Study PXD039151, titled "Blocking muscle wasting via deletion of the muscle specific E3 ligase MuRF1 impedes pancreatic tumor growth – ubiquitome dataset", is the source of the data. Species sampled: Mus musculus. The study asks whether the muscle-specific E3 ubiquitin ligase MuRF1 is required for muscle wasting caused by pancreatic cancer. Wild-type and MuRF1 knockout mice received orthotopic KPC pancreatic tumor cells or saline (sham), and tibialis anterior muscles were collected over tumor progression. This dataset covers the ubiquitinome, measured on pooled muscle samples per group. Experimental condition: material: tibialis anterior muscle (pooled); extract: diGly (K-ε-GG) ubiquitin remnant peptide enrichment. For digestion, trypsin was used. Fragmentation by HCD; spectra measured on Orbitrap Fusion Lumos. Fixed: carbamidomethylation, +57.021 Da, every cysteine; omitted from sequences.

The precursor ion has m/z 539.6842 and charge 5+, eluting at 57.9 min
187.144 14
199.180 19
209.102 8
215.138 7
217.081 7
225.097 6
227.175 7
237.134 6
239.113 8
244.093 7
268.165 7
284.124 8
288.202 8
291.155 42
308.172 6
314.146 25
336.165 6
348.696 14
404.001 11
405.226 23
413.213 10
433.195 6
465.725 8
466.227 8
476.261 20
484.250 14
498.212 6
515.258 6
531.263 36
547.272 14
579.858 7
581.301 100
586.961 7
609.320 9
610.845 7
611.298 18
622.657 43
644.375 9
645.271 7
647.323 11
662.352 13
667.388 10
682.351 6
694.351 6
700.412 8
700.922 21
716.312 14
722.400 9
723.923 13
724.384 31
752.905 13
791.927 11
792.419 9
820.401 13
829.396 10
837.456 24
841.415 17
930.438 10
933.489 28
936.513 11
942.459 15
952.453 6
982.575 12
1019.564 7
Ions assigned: 314.146: y3 +HAS; 413.213: y4 +V; 484.250: y5 +A; 581.301: y6 +P; 291.155: y6++; 682.351: y7 +T; 829.396: y16++; 586.961: y17+++ +T; 227.175: b2 +LL; 611.298: b5 +SHC; 724.384: b6 +L; 837.456: b7 +L; 791.927: b14++; 933.489: b17++ +PAD; 622.657: b17+++; 820.401: y16-H2O++; 1019.564: b9-H2O; 199.180: a2; 187.144: internal TL-CO; 209.102: internal HA; 215.138: internal TL; 225.097: internal SH; 237.134: internal VH; 268.165: internal PAV; 284.124: internal PAD; 308.172: internal AVH; 405.226: internal PAVH; 433.195: internal ASHH; 476.261: internal PAVHA; 498.212: internal LSHC
Assignment: LLSHCLLVTLASHHPADFTPAVHAS
Confidence: 0.99
Modified residues: only the fixed ones | Chemical formula: C121H188N34O34S | Monoisotopic mass: 2693.3748 Da | Precursor mass error: +3.6 ppm | Intensity explained: 59% | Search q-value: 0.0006 | Peptide ends: one end was not made by the enzyme